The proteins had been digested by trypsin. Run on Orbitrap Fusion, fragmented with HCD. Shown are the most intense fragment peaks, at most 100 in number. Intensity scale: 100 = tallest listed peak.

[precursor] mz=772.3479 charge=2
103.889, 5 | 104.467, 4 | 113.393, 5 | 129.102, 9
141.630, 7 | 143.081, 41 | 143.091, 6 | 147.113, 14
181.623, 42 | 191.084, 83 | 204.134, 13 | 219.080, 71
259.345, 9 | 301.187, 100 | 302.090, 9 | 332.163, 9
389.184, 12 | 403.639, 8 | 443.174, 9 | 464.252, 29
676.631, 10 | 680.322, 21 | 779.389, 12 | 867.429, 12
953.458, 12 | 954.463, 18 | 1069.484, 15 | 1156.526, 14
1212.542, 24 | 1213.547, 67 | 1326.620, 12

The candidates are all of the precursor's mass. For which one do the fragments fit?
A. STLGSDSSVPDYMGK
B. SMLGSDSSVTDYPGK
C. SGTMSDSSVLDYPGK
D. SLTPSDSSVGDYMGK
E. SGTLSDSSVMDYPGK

Chosen: B (SMLGSDSSVTDYPGK).

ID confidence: 99%
Peaks accounted for: y1 147.113; y2 204.134; y3 301.187; y4 464.252; y6 680.322; y7 779.389; y9 953.458; y12 1212.542; b2 219.080; b3 332.163; b4 389.184; y1-H2O 129.102; a2 191.084